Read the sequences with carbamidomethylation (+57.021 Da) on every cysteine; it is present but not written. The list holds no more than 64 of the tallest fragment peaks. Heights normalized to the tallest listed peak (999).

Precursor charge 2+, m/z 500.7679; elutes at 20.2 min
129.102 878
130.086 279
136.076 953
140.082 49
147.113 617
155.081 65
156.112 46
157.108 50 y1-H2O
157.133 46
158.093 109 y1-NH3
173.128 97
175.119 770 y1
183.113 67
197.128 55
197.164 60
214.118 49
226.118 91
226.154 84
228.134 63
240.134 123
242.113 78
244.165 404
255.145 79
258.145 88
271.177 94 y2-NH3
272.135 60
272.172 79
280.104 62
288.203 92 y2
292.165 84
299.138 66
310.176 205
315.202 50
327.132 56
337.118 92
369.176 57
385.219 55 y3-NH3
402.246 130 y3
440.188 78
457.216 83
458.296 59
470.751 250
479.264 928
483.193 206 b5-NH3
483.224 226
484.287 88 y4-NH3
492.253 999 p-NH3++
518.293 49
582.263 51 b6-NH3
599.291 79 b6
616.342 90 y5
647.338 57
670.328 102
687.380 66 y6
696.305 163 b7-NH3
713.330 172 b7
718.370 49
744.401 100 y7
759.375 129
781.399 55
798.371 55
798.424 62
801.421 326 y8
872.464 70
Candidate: (carb)-RGGADVNIR
Assignment confidence: 99%
Alternatives: none found
Elemental formula: C39H69N17O14
Theoretical neutral mass: 999.5210 Da
Backbone bonds with an ion: 7 of 8
Source protein: U1 small nuclear ribonucleoprotein 70 kDa (SNRNP70, P08621)
Protein positions: 201-209
Order taken from the database: D5-V6

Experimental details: The sample originates from Homo sapiens. Sample conditions: clinical group: histologically normal; time: fetal; material: heart; extract: basic reversed-phase peptide fractionation; method: basic reversed-phase fractionation, LTQ Orbitrap Elite; fraction: 15. Enzyme: trypsin. The fragmentation method was HCD.